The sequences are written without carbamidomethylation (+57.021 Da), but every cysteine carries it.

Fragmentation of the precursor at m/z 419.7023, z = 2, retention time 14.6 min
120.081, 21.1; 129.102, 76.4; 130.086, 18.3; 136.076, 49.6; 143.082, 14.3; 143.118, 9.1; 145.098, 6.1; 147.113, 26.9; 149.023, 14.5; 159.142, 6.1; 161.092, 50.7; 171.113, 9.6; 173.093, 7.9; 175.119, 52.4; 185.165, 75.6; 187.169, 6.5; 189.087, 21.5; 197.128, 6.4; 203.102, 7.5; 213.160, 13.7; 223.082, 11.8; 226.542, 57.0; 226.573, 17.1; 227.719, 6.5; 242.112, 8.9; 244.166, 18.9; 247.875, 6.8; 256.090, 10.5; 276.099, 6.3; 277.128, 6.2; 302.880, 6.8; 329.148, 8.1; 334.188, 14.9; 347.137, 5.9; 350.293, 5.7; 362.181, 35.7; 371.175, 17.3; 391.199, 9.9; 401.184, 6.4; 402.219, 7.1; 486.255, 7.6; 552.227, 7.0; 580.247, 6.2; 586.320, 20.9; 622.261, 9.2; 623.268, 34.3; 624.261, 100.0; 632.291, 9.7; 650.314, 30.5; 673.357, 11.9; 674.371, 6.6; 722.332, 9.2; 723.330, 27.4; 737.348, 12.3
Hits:
- TSGTTM[Oxidation]PK [0.99]
Mods: oxidation on M6 | Chemical formula: C33H59N9O14S | Error: -0.2 ppm | Bond coverage: 5 of 7 | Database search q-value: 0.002 | Protein: Uncharacterized protein (Ferpe_1343, H9UD27) | Protein's organism: Fervidobacterium pennivorans
Explained peaks:
147.113: y1
244.166: y2
391.199: y3
650.314: y6
737.348: y7
189.087: b2
129.102: y1-H2O
130.086: y1-NH3
586.320: y6-CH4SO
329.148: b4-H2O
161.092: a2

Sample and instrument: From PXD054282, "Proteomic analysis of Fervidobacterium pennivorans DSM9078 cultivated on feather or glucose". The origin of the sample is Fervidobacterium pennivorans DSM 9078. Sample conditions: strain: DSM 9078; genome: CP003260. Digested with trypsin. Instrument used: Orbitrap Exploris 480.